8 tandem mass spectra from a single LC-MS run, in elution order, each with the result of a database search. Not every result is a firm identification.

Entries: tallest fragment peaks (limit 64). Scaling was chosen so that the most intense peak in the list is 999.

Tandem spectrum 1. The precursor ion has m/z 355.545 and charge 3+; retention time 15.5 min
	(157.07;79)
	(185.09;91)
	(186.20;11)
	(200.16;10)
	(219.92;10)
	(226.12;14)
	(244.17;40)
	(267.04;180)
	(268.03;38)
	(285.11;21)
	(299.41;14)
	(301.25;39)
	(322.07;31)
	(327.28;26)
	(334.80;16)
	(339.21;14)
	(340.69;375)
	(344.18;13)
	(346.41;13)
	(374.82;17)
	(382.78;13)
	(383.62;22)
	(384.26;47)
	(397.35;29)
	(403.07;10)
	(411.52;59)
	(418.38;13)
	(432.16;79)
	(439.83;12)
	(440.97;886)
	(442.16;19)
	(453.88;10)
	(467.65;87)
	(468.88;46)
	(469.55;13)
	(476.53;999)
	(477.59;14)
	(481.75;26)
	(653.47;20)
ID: LANLSKH[Carbamidomethyl]PK
Chance of being right: 45%
Other possibilities: LANLSK[Carbamidomethyl]HPK - 25%
Explained peaks (first sequence):
  157.07 a2
  185.09 b2
  244.17 y2
  327.28 y5^2+
  383.62 y6^2+
  411.52 b7^2+
  440.97 y7^2+
  467.65 y8-H2O^2+ or y8-NH3^2+
  476.53 y8^2+
  653.47 y5

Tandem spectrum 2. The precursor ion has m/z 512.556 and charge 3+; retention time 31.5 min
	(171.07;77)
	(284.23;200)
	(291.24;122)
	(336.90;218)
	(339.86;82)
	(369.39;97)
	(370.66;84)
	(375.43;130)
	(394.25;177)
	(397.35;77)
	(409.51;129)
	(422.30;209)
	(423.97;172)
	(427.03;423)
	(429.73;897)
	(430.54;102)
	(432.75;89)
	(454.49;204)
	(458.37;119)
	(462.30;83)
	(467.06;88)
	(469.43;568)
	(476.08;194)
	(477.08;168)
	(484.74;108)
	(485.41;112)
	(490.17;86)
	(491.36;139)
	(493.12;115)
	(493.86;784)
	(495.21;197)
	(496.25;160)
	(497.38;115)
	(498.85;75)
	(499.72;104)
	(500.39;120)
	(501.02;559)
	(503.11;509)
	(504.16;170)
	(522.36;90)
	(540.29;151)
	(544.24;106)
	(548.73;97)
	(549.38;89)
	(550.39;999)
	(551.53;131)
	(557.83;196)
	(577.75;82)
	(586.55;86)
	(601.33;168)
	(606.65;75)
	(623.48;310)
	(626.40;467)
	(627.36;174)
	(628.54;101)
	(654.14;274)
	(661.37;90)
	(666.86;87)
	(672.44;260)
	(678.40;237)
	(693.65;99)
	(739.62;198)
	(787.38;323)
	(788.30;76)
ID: no reliable match

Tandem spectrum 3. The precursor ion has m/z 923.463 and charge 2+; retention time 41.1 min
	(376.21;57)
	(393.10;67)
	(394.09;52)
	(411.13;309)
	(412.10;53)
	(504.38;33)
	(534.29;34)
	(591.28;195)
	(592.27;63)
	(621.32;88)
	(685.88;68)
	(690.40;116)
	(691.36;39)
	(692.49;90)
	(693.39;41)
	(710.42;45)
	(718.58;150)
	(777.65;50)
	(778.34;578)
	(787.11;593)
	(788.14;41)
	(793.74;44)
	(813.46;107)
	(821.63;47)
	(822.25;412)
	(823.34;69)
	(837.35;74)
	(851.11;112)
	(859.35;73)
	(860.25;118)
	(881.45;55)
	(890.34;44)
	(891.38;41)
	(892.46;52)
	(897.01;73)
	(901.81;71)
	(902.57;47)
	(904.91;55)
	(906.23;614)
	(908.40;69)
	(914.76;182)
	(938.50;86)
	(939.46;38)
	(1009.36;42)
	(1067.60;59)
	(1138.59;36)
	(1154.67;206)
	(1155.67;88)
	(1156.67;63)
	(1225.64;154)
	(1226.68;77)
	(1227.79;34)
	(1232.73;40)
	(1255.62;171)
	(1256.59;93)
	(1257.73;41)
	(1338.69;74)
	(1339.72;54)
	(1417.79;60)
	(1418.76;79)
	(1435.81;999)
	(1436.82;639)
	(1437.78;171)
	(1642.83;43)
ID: C[Carbamidomethyl]LHPLASETFVSKD[Carbamidomethyl]GK
Chance of being right: 30%
Other possibilities: C[Carbamidomethyl]LHPLASETFVSK[Carbamidomethyl]DGK - 30%; C[Carbamidomethyl]LHPLASETFVSKDGK[Carbamidomethyl] - 10%
Explained peaks (first sequence):
  376.21 y3
  393.10 b3-H2O
  411.13 b3
  412.10 b3 M+1
  504.38 y4
  534.29 y9^2+
  591.28 y5
  592.27 y5 M+1
  621.32 b5
  690.40 y6
  691.36 y6 M+1
  692.49 b6
  693.39 b6 M+1
  718.58 y13^2+
  787.11 y14^2+
  822.25 b14^2+
  837.35 y7
  890.34 b8-H2O
  908.40 b8
  914.76 p-H2O^2+
  938.50 y8
  939.46 y8 M+1
  1009.36 b9
  1067.60 y9
  1138.59 b10-H2O
  1154.67 y10
  1155.67 y10 M+1
  1225.64 y11
  1226.68 y11 M+1
  1255.62 b11
  1256.59 b11 M+1
  1338.69 y12
  1339.72 y12 M+1
  1417.79 y13-H2O
  1418.76 y13-NH3
  1435.81 y13
  1436.82 y13 M+1
  1642.83 b14

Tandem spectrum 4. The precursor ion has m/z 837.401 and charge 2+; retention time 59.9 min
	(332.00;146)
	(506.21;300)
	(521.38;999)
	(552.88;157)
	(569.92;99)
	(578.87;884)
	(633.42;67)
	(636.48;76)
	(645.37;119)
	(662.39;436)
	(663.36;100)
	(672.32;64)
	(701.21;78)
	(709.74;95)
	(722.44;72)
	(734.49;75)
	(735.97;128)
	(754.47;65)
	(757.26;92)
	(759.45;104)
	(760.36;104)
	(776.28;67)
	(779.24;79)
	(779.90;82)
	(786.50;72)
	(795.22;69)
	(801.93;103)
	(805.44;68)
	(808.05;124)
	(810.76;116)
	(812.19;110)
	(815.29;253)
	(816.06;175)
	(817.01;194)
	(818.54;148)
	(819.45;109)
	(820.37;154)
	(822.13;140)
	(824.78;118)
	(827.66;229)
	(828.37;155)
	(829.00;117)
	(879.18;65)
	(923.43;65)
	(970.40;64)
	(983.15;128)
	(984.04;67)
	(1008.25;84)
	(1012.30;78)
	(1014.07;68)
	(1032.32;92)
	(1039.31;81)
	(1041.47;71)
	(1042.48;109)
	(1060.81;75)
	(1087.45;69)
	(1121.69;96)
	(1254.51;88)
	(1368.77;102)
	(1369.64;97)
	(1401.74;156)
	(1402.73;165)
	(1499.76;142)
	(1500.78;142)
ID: [Carbamidomethyl]-VVFDDTYDRSMLR
Chance of being right: 75%
Other possibilities: none close
Explained peaks:
  506.21 y4
  521.38 y8^2+
  578.87 y9^2+
  633.42 b5
  636.48 y10^2+
  645.37 y5-NH3
  662.39 y5
  663.36 y5 M+1
  709.74 y11^2+
  734.49 b6
  759.45 y12^2+ or y6-H2O
  828.37 p-H2O^2+
  923.43 y7-NH3
  1012.30 b8
  1041.47 y8
  1254.51 y10-NH3
  1499.76 b12
  1500.78 y12-NH3

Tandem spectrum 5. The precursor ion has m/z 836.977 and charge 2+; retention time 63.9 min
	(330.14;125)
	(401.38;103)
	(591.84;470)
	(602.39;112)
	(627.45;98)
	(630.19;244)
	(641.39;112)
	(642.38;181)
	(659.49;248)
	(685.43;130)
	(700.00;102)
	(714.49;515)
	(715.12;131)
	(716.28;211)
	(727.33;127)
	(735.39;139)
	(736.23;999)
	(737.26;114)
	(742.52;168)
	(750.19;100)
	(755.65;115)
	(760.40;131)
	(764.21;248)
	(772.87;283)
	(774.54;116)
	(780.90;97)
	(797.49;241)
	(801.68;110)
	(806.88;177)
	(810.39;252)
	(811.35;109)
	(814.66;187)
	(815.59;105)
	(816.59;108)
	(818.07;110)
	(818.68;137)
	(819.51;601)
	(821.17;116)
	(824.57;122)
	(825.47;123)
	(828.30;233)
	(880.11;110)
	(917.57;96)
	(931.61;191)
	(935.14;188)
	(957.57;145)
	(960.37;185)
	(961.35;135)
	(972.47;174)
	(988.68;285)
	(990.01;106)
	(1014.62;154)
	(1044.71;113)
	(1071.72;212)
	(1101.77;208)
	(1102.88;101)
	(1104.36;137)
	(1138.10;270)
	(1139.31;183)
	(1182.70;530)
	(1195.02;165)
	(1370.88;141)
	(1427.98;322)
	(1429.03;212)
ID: no reliable match

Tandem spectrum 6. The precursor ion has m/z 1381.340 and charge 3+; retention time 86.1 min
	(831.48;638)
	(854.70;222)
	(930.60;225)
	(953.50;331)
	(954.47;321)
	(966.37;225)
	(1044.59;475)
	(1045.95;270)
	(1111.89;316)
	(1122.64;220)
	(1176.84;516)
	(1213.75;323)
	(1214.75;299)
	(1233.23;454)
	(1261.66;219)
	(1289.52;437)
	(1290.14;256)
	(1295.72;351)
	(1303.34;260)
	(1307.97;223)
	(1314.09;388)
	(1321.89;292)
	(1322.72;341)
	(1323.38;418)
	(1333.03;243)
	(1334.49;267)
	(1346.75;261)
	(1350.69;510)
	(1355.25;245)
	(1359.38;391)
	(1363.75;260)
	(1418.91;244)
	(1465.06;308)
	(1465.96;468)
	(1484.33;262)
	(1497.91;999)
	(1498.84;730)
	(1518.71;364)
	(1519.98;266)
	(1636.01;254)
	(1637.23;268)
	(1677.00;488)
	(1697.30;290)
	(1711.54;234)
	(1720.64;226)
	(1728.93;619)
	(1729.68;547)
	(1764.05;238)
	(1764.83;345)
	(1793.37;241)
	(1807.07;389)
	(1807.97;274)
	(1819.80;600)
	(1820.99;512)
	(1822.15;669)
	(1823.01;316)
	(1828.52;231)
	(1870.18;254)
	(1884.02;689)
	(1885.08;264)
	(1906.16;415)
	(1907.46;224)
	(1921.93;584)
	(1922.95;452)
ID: AADEVAEGKLNDHFPLVVWQTGSGTQTNMNVNEVISNR via the M+1 peak
Chance of being right: 25%
Other possibilities: AADEVAEGKLNDHFPLVVWQTGSGTQ[Deamidated]TNMNVNEVISNR - 25%; AADEVAEGKLNDHFPLVVWQ[Deamidated]TGSGTQTNMNVNEVISNR - 15%; AADEVAEGKLN[Deamidated]DHFPLVVWQTGSGTQTNMNVNEVISNR - 10%
Explained peaks (first sequence):
  831.48 y7
  854.70 b16^2+
  930.60 y8
  953.50 b18^2+
  1044.59 y9
  1213.75 b12
  1214.75 b12 M+1
  1233.23 b23^2+
  1261.66 b24^2+
  1289.52 y11
  1295.72 y35^3+
  1303.34 b25-H2O^2+
  1322.72 y24^2+
  1350.69 b13
  1465.06 y26^2+
  1497.91 b14
  1498.84 b14 M+1
  1518.71 y13
  1636.01 y29^2+
  1677.00 y15
  1764.05 y16
  1793.37 y32^2+
  1807.07 b17
  1807.97 b17 M+1
  1828.52 y33^2+
  1906.16 b18
  1921.93 y18
  1922.95 y18 M+1

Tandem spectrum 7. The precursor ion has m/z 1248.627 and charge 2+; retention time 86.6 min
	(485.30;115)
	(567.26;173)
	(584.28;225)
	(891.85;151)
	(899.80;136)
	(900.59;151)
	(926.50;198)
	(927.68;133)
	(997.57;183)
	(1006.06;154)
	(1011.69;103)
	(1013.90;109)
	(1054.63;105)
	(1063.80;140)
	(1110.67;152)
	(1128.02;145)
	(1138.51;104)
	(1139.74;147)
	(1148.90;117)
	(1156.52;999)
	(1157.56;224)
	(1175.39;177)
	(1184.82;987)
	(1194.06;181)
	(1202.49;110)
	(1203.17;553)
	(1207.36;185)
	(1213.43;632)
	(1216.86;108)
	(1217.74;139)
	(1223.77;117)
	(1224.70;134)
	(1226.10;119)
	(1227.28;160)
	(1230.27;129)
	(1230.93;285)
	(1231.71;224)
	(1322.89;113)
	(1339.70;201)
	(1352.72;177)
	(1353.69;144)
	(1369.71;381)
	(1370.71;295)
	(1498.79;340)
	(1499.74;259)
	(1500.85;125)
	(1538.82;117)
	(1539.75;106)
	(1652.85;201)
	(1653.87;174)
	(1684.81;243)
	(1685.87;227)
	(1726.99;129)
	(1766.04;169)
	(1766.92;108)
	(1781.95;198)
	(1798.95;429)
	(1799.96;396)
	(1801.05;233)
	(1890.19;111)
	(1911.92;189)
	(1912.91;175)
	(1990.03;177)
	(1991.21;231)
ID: AIWNVINWENVTERYTAC[Carbamidomethyl]KK via the M+1 peak
Chance of being right: 95%
Other possibilities: none close
Share of listed intensity explained: 46%
Bond coverage: 9 of 19
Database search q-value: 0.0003
Protein match: Superoxide dismutase [Mn], mitochondrial (Sod2, P09671)
Taxon: Mus musculus
Explained peaks:
  485.30 b4
  567.26 b5-NH3
  584.28 b5
  926.50 y7
  927.68 y7 M+1
  997.57 b8
  1006.06 y16^2+
  1138.51 y9-H2O
  1156.52 y9
  1157.56 y9 M+1
  1339.70 b11
  1352.72 y11-NH3
  1353.69 y11-NH3 M+1
  1369.71 y11
  1370.71 y11 M+1
  1498.79 y12
  1499.74 y12 M+1
  1684.81 y13
  1685.87 y13 M+1
  1798.95 y14
  1799.96 y14 M+1
  1911.92 y15
  1912.91 y15 M+1
  1990.03 b16
  1991.21 b16 M+1

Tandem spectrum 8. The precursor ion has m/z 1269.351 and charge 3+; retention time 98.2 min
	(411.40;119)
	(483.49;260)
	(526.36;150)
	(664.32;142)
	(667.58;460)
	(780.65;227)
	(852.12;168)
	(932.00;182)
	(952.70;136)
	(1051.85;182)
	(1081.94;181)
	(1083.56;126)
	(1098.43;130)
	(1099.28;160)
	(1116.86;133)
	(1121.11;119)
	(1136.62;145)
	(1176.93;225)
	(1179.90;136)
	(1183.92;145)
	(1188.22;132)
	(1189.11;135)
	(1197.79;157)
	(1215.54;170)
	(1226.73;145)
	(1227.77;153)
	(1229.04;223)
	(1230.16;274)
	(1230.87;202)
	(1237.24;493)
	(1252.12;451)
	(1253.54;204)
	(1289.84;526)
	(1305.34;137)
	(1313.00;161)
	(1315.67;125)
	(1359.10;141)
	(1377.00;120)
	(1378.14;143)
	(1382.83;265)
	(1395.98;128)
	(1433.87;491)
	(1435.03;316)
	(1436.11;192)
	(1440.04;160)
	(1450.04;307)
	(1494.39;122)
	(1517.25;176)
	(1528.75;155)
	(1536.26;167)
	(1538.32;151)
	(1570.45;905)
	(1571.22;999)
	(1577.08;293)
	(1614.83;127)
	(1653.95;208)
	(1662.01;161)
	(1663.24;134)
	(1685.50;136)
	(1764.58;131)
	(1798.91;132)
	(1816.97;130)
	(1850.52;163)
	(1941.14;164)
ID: LPPGVDPAAVTSALSPEGVLSIQ[Deamidated]ATPASAQAQLPSPPAAK
Chance of being right: 60%
Other possibilities: LPPGVDPAAVTSALSPEGVLSIQATPASAQ[Deamidated]AQLPSPPAAK - 10%; LPPGVDPAAVTSALSPEGVLSIQATPASAQAQLPSPPAAK via the M+1 peak - 5%
Explained peaks (first sequence):
  483.49 y5
  667.58 y7
  780.65 y8
  1176.93 b13
  1289.84 b14
  1377.00 b15
  1433.87 y15
  1435.03 y15 M+1
  1450.04 b31^2+
  1570.45 b33^2+
  1614.83 y34^2+
  1798.91 y38^2+

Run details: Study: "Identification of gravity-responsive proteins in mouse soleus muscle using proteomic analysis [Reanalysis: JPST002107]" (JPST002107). The sample comes from Mus musculus. The sample was digested using trypsin. The measurements used LTQ Orbitrap Elite as the mass spectrometer and CID for fragmentation. Fragment tolerance: 0.5 m/z.